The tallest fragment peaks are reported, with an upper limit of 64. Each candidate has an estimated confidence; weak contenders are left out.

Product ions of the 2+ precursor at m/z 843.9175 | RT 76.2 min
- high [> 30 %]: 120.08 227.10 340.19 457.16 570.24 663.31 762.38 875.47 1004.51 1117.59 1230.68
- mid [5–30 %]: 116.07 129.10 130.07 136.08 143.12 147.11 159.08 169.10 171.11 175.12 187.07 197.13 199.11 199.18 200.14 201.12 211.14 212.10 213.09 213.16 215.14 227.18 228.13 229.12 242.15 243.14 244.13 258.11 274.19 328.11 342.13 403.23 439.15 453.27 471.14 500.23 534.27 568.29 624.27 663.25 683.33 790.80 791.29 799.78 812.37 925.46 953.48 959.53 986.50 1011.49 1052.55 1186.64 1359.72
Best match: DDPELLELVEMEVR (99%)
Chemical formula: C72H119N17O27S | Explained intensity: 72% | Bonds covered: 11 of 13 | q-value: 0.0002 | Protein match: Elongation factor Tu (tuf, A0A857DGL7) | Position in protein: 142-155 | Taxon: Dehalobacter restrictus | Precursor neutral mass: 1685.820 Da | Specificity: one end was not made by the enzyme
Fragment matches: {"175.12": "y1", "274.19": "y2", "403.23": "y3", "534.27": "y4", "663.31": "y5", "762.38": "y6", "875.47": "y7", "1004.51": "y8", "1117.59": "y9", "1230.68": "y10", "1359.72": "y11", "328.11": "b3", "457.16": "b4", "570.24": "b5", "683.33": "b6", "812.37": "b7", "986.50": "y8-H2O", "439.15": "b4-H2O", "199.11": "internal PE-CO", "199.18": "internal LL-CO", "201.12": "internal VE-CO", "213.09": "internal DP", "213.16": "internal LV", "215.14": "internal EL-CO", "227.10": "internal PE", "227.18": "internal LL", "229.12": "internal VE", "243.14": "internal EL", "340.19": "internal PEL", "342.13": "internal DPE", "453.27": "internal PELL"}

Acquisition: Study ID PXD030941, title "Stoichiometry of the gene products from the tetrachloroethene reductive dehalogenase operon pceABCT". Sample: Dehalobacter restrictus. Peptides were produced with trypsin as the protease. These are HCD spectra acquired on Orbitrap Exploris 480.